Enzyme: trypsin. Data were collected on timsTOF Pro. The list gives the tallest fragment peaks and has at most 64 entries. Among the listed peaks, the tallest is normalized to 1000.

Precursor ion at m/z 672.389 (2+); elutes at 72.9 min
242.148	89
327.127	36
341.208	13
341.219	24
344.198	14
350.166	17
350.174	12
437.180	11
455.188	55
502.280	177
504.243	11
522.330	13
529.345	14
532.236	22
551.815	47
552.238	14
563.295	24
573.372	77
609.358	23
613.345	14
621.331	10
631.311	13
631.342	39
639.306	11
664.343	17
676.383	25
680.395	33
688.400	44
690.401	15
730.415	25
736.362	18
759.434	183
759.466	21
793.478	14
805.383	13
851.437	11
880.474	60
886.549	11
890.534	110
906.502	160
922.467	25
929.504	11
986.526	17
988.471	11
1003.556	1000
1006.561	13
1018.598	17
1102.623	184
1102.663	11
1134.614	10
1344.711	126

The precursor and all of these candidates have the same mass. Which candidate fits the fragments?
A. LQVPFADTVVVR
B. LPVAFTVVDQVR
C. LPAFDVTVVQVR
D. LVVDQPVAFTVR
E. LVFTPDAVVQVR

Choice A (LQVPFADTVVVR). Counting the matched b and y ions gives 10 for A, 0 for B, 0 for C, 0 for D and 0 for E.

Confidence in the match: secure
Identified fragments: b2+ 242.148; b3+ 341.219; internal VPF 344.198; y9++ 502.280; internal PFADT 532.236; y10++ 551.815; y5+ 573.372; internal PFADTV 631.311; y6+ 688.400; y7+ 759.434; y8+ 906.502; y9-NH3+ 986.526; y9+ 1003.556; y10+ 1102.623